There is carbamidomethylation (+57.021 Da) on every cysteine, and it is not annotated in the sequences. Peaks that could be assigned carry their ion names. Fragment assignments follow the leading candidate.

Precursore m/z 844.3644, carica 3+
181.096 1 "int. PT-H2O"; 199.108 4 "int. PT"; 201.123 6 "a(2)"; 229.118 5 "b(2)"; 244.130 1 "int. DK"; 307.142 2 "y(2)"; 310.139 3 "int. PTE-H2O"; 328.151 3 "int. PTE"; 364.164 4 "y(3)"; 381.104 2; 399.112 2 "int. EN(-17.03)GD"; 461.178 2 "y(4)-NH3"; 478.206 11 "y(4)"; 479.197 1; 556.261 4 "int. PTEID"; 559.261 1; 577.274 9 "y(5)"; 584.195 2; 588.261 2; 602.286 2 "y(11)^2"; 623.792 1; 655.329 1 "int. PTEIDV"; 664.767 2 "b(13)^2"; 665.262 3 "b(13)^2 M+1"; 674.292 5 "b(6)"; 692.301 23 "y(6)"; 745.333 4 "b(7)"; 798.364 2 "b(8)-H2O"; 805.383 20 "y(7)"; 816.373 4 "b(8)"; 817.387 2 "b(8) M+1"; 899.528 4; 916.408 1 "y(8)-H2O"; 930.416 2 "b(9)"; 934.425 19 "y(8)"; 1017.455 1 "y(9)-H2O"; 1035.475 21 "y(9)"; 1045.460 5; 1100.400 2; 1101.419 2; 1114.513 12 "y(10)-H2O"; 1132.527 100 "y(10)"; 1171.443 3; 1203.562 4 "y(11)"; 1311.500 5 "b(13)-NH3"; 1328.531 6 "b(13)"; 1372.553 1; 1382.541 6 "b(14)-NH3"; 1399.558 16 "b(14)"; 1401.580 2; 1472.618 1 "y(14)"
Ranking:
1) VEDKSDAANEN(-17.03)GDAPTEIDVNGCK [65%]
2) other [35%]
Measured neutral mass: 2530.071 Da

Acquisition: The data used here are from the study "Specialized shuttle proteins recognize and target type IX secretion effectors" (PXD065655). The sample material stems from Flavobacterium johnsoniae. Sample conditions: strain: CJ1827 (streptomycin-resistant derivative of ATCC 17061); material: cell lysate; medium: Casitone Yeast Extract (CYE); extract: anti-GFP co-immunoprecipitation after DSSO cross-linking. The digesting enzyme was trypsin. Instrument | Q Exactive Plus. The software merged each recognised isotope cluster into one peak at charge 1.